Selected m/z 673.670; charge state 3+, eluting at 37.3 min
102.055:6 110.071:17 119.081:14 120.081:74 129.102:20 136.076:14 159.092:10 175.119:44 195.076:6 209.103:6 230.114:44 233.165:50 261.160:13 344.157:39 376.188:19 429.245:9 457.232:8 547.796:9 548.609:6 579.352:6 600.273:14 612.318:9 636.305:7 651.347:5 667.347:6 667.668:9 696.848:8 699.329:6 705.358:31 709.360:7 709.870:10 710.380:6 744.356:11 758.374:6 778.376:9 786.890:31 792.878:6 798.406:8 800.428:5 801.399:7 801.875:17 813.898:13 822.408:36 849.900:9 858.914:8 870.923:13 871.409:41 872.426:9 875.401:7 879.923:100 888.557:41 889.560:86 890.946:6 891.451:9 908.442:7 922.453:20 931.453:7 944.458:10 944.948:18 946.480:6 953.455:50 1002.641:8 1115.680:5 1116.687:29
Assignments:
- 175.12: y1 +R
- 547.80: y8^2
- 612.32: y9^2 +E
- 705.36: y10^2 +W
- 786.89: y11^2 +Y
- 822.41: y12^2 +A
- 548.61: y12^3
- 879.92: y13^2 +D
- 953.46: y14^2 +F
- 261.16: b2 +LF
- 376.19: b3 +D
- 696.85: y10-NH3^2
- 778.38: y11-NH3^2
- 813.90: y12-NH3^2
- 870.92: y13-H2O^2
- 871.41: y13-NH3^2
- 944.46: y14-H2O^2
- 944.95: y14-NH3^2
- 849.90: b13-NH3^2
- 233.17: a2
- 667.67: precursor-H2O^3
- 102.06: immonium E
- 120.08: immonium F
- 136.08: immonium Y
- 159.09: immonium W
Top hit: LFDAYWEYFRPARER
Estimated probability: 0.99
Runners-up: none found
PTMs: none
Molecular formula: C96H131N25O24
Theoretical neutral mass: 2017.9799 Da
Protein: Tryptophan--tRNA ligase (trpS, B2ULC6)
Residues: 267-281
Precursor neutral mass: 2017.988 Da
Likely interfering peptide: TQNIPVIFLTAK [z=2] - b2 230.11, b3 344.16, y5 579.35, y8 888.56, y10 1115.68

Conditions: Source organism: Akkermansia muciniphila ATCC BAA-835. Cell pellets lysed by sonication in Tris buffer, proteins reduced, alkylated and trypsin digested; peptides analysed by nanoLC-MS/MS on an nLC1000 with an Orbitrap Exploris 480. Experimental condition: strain: MucT (ATCC BAA-835); material: cells; medium: basal medium; treatment: vehicle control; time: 12 h. Digestion of the proteins employed trypsin. Spectra were recorded on Orbitrap Exploris 480 using HCD fragmentation.